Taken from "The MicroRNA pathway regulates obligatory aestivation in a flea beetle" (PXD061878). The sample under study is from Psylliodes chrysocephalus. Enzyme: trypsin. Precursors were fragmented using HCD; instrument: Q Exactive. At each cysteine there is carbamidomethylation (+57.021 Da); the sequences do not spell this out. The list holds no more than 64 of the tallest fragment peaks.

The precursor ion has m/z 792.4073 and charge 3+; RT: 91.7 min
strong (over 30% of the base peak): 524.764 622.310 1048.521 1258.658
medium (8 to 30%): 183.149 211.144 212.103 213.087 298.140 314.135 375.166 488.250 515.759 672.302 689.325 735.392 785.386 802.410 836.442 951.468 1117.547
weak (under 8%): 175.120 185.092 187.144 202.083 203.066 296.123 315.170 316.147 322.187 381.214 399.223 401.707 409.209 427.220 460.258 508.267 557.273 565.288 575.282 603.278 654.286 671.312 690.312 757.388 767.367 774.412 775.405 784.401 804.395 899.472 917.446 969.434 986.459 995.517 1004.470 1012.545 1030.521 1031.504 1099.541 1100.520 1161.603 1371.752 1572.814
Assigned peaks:
y1	175.120
y2	322.187
y3	508.267
y4	565.288
y5	622.310
y6	735.392
y7	836.442
y8	951.468
y9	1048.521
y9^2	524.764
y10	1161.603
y11	1258.658
y12	1371.752
y14	1572.814
b2	203.066
b3	316.147
b6	690.312
b9	1004.470
b10	1117.547
y9-NH3	1031.504
y9-H2O^2	515.759
b3-H2O	298.140
b6-H2O	672.302
b7-H2O	785.386
b9-H2O	986.459
b10-H2O	1099.541
b10-NH3	1100.520
int IP-CO	183.149
int PD-CO	185.092
int SN	202.083
int IP	211.144
int PN	212.103
int PD	213.087
int PDT-H2O	296.123
int PDT	314.135
int PNY	375.166
int IPDT	427.220
int IPNY	488.250
int PNYLS	575.282
int PNYLSN	689.325
Ranking:
1) DSIPNYLSNLPIPDTIGGWFR, probability 99%
Calculated monoisotopic mass: 2374.1957 Da
Share of listed intensity explained: 83%
Cleavages seen: 16 of 20
Stretches of unproven order: D1-S2, P4-Y6, S8-N9